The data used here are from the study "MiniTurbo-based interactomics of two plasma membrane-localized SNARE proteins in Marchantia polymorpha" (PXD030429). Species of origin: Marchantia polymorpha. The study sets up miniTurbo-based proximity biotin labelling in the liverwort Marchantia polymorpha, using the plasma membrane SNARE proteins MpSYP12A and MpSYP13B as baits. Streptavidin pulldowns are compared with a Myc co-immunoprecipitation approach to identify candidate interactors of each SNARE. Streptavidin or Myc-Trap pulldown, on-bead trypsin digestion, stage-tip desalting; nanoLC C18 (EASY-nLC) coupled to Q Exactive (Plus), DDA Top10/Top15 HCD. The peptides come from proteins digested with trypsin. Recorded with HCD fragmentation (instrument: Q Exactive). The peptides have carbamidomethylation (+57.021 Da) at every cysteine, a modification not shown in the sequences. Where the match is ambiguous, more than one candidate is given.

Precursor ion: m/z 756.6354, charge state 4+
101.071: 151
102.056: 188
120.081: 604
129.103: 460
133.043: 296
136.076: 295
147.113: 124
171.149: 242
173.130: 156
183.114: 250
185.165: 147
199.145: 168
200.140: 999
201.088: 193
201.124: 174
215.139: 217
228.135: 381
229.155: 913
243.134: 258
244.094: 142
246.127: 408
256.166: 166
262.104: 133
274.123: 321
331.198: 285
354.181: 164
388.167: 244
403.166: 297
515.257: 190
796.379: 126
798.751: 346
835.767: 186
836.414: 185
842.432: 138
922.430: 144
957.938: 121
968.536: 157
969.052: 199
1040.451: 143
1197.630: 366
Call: NLCLEPTSFVVKAEGPLKGSGEGYQNTK, low
Measured neutral mass: 3022.512 Da
Explained peaks:
Imm-Q: 101.071
Imm-E: 102.056
Imm-F: 120.081
y1-18: 129.103
Imm-C(cam): 133.043
Imm-Y: 136.076
y1: 147.113
a2: 200.140
b2: 228.135
internal GEG: 244.094
b3: 388.167
internal CLE: 403.166
y23(3+): 798.751
y23(2+): 1197.630